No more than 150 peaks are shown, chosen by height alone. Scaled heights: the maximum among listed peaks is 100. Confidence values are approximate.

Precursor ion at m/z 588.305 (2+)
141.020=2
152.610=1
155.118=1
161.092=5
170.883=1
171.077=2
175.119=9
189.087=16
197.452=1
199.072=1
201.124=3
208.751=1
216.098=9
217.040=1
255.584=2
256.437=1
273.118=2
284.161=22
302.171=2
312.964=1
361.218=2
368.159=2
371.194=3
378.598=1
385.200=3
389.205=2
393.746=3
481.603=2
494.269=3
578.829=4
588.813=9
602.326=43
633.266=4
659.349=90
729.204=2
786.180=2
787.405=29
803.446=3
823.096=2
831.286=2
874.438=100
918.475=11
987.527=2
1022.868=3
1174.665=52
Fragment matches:
175.119 → y1 +R
602.326 → y6
659.349 → y7 +G
787.405 → y8 +Q
874.438 → y9 +S
987.527 → y10 +I
494.269 → y10^2
189.087 → b2 +TS
302.171 → b3 +I
389.205 → b4 +S
385.200 → y8-H2O^2
171.077 → b2-H2O
284.161 → b3-H2O
371.194 → b4-H2O
161.092 → a2
201.124 → SI internal
216.098 → SQ internal
273.118 → SQG internal
Suggested sequence: TSISQGPSTAAR (very strong, 99%)
Modifications: none
Calculated mass: 1174.5942 Da
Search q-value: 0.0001
Source protein: Dedicator of cytokinesis protein 6 (Dock6, Q8VDR9)
Taxon: Mus musculus
Measured neutral mass: 1174.595 Da
Residues whose order the peaks leave open: T1-S2, P7-A11

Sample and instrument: Sampled organism(s): Mus musculus. Sample conditions: material: RNA pull-down eluate from differentiated neuronal cell lysate; extract: desthiobiotinylated RNA affinity purification. Enzymatic digestion was performed using trypsin. Instrument of acquisition: Q Exactive HF. Fragments with a clear isotope pattern were recalculated as singly charged ions.